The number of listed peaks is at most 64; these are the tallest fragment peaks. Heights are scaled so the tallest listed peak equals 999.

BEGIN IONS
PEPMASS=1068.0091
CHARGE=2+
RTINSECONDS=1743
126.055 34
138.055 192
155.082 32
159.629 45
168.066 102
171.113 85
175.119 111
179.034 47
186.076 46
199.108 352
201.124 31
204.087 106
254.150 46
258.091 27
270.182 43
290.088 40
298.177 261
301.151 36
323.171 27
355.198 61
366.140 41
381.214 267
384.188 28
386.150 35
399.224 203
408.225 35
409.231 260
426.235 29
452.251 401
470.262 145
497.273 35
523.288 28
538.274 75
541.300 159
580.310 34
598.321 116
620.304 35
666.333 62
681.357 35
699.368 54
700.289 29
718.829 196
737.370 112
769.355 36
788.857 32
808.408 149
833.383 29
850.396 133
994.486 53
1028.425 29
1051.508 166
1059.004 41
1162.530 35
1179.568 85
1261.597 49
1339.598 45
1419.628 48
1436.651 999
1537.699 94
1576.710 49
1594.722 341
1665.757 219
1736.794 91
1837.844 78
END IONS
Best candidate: (+26)-TAVTAAGTPC(cam)QGWAAQEPHR
Match confidence: 85%
Modified residues: an acetaldehyde adduct on the N-terminus and carbamidomethylation on C10
Calculated mass: 2134.0014 Da
Error: +1.0 ppm
Share of listed intensity explained: 83%
Backbone bonds with an ion: 17 of 19
Protein: Plasminogen (Plg, P20918)
Protein positions: 493-512
Organism: Mus musculus
Residues whose order the peaks leave open: T1-A2, P18-H19
Matched peaks: a2 171.11, y1 175.12, b2 199.11, internal VT 201.12, internal PC(cam) 258.09, a3 270.18, b3 298.18, internal TAAG 301.15, b4-H2O 381.21, internal PC(cam)Q 386.15, b4 399.22, y3 409.23, b5-H2O 452.25, b5 470.26, b6-H2O 523.29, y4 538.27, b6 541.30, b7-H2O 580.31, b7 598.32, y5 666.33, b8-H2O 681.36, b8 699.37, internal PC(cam)QGWA 700.29, y12++ 718.83, y6 737.37, y13++ 769.36, y14-H2O++ 788.86, y7 808.41, y15++ 833.38, y8 994.49, y9 1051.51, precursor-H2O++ 1059.00, y10-NH3 1162.53, y10 1179.57, y11 1339.60, y12-NH3 1419.63, y12 1436.65, y13 1537.70, y14-H2O 1576.71, y14 1594.72, y15 1665.76, y16 1736.79, y17 1837.84

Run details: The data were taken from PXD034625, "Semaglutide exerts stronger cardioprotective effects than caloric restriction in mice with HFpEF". Taxon: Mus musculus. Aged female mice were fed a high-fat diet with angiotensin II infusion to model HFpEF, then treated with semaglutide, vehicle or pair feeding, and compared with chow controls. Left ventricle and plasma proteomes were measured. Sample conditions: material: blood plasma. Enzyme used for proteolysis: trypsin. Fragmentation method: HCD.